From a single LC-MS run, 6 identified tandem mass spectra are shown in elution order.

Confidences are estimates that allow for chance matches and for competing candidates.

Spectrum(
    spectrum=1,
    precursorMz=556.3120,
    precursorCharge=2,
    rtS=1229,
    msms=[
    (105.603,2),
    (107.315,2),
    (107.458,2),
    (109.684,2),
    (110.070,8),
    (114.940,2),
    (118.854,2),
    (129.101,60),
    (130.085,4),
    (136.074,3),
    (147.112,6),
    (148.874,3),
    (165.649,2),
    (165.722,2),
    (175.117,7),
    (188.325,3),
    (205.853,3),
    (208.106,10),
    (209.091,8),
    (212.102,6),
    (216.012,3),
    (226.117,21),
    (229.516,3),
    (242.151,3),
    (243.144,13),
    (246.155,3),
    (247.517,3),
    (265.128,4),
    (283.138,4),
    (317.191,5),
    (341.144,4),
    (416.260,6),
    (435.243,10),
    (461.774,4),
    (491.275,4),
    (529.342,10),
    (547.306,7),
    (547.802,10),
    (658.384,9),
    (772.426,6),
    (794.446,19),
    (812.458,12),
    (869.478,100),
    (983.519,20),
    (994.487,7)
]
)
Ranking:
1. KNPNEIVAAR: near certain
Mass error: -4.6 ppm; Bonds covered: 9 of 9; Measured neutral mass: 1110.609 Da
Peak assignments:
869.478 → y8+
226.117 → b2-NH3+
983.519 → y9+
243.144 → b2+
435.243 → y8++
547.802 → parent-NH3++
529.342 → y5+
658.384 → y6+
175.117 → y1+
547.306 → parent-H2O++
772.426 → y7+
416.260 → y4+
212.102 → NP internal
317.191 → y3+
341.144 → PNE internal
283.138 → b5-H2O++
246.155 → y2+

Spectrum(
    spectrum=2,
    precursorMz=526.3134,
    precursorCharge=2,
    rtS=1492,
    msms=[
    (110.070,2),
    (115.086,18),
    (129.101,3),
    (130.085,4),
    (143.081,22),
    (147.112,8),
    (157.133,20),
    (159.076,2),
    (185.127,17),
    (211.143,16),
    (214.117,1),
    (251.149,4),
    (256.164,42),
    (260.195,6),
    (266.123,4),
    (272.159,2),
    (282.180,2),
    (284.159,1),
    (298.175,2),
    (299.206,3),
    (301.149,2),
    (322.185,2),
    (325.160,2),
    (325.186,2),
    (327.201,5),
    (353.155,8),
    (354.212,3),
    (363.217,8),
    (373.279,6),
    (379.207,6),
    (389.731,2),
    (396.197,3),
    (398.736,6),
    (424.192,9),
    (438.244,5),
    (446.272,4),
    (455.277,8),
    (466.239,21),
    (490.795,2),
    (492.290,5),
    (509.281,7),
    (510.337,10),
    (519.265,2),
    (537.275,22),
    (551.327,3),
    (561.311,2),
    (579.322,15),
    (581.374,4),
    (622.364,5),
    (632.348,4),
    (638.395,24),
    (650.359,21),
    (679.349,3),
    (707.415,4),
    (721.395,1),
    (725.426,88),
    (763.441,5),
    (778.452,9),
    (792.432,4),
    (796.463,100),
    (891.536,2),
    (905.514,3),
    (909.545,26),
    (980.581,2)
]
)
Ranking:
1. AALASGAHLLK: near certain
Mass error: -6.0 ppm; Bonds covered: 10 of 10; Measured neutral mass: 1050.612 Da
Peak assignments:
796.463 → y8+
725.426 → y7+
256.164 → b3+
909.545 → y9+
638.395 → y6+
143.081 → b2+
157.133 → AL-CO internal
115.086 → a2+
185.127 → AL internal
510.337 → y4+
778.452 → y8-H2O+
363.217 → y7++
353.155 → SGAH internal
147.112 → y1+
455.277 → y9++
398.736 → y8++
373.279 → y3+
260.195 → y2+
379.207 → GAHL internal
327.201 → b4+
581.374 → y5+
251.149 → HL internal
792.432 → b9+
266.123 → GAH internal
446.272 → y9-H2O++
707.415 → y7-H2O+
130.085 → y1-NH3+
354.212 → y7-H2O++
129.101 → y1-H2O+
299.206 → a4+
679.349 → b8+
905.514 → b10+
110.070 → immonium H
891.536 → y9-H2O+
389.731 → y8-H2O++
490.795 → y10++
272.159 → LAS internal
980.581 → y10+
159.076 → AS internal
322.185 → AHL internal

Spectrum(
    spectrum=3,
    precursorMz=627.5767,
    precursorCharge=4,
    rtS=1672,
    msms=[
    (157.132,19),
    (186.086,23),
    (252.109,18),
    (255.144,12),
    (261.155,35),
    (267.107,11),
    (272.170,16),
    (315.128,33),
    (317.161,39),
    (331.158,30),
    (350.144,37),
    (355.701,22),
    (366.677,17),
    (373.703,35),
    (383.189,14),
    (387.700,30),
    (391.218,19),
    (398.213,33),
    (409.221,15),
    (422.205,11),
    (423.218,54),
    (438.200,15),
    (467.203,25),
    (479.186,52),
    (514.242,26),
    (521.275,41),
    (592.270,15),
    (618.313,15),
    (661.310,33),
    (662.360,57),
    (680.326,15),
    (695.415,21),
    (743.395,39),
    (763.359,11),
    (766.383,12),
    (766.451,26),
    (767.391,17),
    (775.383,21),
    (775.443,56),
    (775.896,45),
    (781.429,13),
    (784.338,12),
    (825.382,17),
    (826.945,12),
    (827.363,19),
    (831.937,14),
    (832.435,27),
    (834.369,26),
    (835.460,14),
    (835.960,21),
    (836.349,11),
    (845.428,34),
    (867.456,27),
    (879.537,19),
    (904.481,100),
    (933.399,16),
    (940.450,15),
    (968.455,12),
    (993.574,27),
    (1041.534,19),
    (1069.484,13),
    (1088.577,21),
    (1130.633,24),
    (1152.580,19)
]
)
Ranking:
1. M[Oxidation]KTHFIAIGGSAM[Oxidation]HNLALALHNK: near certain
Mass error: -6.4 ppm; Bonds covered: 11 of 22; Measured neutral mass: 2506.278 Da
Peak assignments:
423.218 → b7++
261.155 → y2+
845.428 → b7+
661.310 → b5+
398.213 → y3+
331.158 → b5++
387.700 → b6++
993.574 → y9+
832.435 → y16++ 13C
867.456 → y17++
766.451 → y7+
514.242 → b4+
1130.633 → y10+
835.960 → y17-CH4SO++ 13C
695.415 → y6+
879.537 → y8+
680.326 → b13-H2O++
835.460 → y17-CH4SO++
831.937 → y16++
781.429 → b7-CH4SO+
766.383 → y15-H2O++

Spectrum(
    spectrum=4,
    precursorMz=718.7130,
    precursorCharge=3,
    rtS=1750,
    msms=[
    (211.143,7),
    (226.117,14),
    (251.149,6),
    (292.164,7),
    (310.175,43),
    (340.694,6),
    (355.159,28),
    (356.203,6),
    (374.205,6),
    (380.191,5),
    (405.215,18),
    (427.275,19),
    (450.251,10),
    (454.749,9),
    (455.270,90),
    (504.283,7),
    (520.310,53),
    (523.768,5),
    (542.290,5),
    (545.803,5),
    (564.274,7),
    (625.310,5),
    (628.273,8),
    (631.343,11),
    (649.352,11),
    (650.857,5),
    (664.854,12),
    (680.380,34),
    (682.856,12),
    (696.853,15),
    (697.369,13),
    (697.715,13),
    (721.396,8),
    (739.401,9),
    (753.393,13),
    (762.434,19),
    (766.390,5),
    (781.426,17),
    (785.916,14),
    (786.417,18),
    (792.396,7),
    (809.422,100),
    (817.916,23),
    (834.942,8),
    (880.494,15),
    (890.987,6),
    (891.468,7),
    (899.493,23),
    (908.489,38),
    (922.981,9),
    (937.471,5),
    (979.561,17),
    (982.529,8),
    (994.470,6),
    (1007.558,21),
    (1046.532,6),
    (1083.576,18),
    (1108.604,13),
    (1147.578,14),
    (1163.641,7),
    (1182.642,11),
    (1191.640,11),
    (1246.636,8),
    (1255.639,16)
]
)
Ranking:
1. RQAVPQEVVTM[Oxidation]HIEPLYK: near certain
Mass error: -6.1 ppm; Bonds covered: 12 of 17; Measured neutral mass: 2153.117 Da
Peak assignments:
809.422 → b7+
455.270 → b4+
520.310 → y4+
310.175 → y2+
908.489 → b8+
680.380 → b6+
355.159 → PQE internal
899.493 → y7+
817.916 → b14++
1007.558 → b9+
762.434 → y6+
427.275 → a4+
405.215 → b7++
1083.576 → y9-CH4SO+
979.561 → a9+
781.426 → a7+
1255.639 → b11+
880.494 → a8+
696.853 → b12++
1147.578 → y9+
226.117 → PQ internal
1108.604 → b10+
753.393 → b13++
1182.642 → y10-CH4SO+
649.352 → y5+
631.343 → y5-H2O+
1191.640 → b11-CH4SO+
450.251 → y7++
922.981 → b16++
454.749 → b8++
982.529 → y8-CH4SO+
1246.636 → y10+
792.396 → b7-NH3+
891.468 → b8-NH3+
504.283 → b9++
292.164 → y2-H2O+
211.143 → PL internal
340.694 → b6++
356.203 → b3+
374.205 → PLY internal
1046.532 → y8+
251.149 → HI internal
545.803 → b10-H2O++
380.191 → HIE internal
523.768 → y8++

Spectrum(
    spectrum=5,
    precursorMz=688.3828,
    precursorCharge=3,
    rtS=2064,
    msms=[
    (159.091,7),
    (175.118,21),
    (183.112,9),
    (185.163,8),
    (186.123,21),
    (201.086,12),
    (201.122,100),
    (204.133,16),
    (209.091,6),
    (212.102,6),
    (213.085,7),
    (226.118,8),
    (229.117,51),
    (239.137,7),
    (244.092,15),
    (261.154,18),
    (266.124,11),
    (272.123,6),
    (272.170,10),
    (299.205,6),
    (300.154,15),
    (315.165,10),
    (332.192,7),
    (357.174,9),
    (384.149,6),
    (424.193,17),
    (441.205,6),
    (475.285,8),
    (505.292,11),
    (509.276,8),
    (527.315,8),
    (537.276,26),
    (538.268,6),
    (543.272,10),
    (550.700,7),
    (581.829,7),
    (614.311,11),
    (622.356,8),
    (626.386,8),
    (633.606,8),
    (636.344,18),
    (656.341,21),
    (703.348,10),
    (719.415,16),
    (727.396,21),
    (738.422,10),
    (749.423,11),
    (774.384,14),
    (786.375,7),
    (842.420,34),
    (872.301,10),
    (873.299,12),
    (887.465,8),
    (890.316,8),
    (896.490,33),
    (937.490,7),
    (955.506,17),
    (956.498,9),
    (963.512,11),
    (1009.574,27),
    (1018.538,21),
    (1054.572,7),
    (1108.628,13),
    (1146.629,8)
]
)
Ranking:
1. DLAEGKLDIVIGTHQLVNK: near certain
Mass error: -7.6 ppm; Bonds covered: 10 of 18; Measured neutral mass: 2062.127 Da
Peak assignments:
201.122 → a2+
229.117 → b2+
842.420 → b8+
896.490 → y8+
1009.574 → y9+
727.396 → b7+
186.123 → GK internal
261.154 → y2+
955.506 → b9+
424.193 → GTHQ internal
300.154 → b3+
201.086 → AE internal
266.124 → HQ internal
505.292 → y9++
614.311 → b6+
738.422 → y6+
315.165 → EGK internal
1054.572 → b10+
937.490 → b9-H2O+
299.205 → GKL internal
Probably mixed in: GEGLGNQFLGNIR (2+, m/z 687.86): y1+ 175.118, b3+ 244.092, b4+ 357.174, y6+ 719.415, y9+ 1018.538

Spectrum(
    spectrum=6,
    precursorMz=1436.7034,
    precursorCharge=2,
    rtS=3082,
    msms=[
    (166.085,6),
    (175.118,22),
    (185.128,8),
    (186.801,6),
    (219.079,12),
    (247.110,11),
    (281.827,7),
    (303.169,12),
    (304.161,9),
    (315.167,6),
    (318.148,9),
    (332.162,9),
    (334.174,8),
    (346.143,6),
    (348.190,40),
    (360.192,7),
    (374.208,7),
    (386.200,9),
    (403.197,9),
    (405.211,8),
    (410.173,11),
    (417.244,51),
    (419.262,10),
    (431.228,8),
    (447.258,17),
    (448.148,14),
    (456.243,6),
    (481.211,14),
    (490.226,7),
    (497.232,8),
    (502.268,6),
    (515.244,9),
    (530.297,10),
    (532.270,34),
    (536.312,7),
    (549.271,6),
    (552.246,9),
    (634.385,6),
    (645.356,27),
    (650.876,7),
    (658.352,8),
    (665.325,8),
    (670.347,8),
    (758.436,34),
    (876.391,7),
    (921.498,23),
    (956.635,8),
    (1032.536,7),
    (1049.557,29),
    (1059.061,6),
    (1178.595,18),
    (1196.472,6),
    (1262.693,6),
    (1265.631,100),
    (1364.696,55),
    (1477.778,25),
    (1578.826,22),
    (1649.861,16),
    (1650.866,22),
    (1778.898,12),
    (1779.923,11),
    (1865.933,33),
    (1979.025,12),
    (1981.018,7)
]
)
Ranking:
1. LAYVM[Oxidation]AGGDLSEATLVSEQYLLDIER: near certain
Mass error: -10.1 ppm; Bonds covered: 21 of 25; Measured neutral mass: 2871.392 Da
Peak assignments:
1265.631 → y10+
1364.696 → y11+
417.244 → y3+
348.190 → b3+
532.270 → y4+
758.436 → y6+
1865.933 → y16+
1049.557 → y8+
645.356 → y5+
1477.778 → y12+
921.498 → y7+
175.118 → y1+
1650.866 → y14+ 13C
1578.826 → y13+
1178.595 → y9+
447.258 → b4+
1649.861 → y14+
481.211 → AYVM[Oxidation] internal
219.079 → M[Oxidation]A internal
1979.025 → y17+
1778.898 → y15+
410.173 → YVM[Oxidation] internal
247.110 → VM[Oxidation] internal
530.297 → b5-CH4SO+
419.262 → a4+
515.244 → y4-NH3+
318.148 → VM[Oxidation]A internal
304.161 → y2+
658.352 → b7-CH4SO+
665.325 → b6+
185.128 → b2+
334.174 → AYV internal
405.211 → QYL internal
876.391 → b9-H2O+
1032.536 → y8-NH3+

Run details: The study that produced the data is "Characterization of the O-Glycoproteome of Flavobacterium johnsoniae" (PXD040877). Taxonomy: Flavobacterium johnsoniae UW101. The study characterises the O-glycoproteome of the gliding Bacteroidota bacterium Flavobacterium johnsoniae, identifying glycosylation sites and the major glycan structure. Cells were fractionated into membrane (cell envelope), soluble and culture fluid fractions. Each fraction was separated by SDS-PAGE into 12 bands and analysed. Sample details: strain: UW101; material: soluble fraction; extract: SDS-PAGE gel bands, trypsin digest. Digest: trypsin. The spectra were recorded on Orbitrap Fusion Lumos.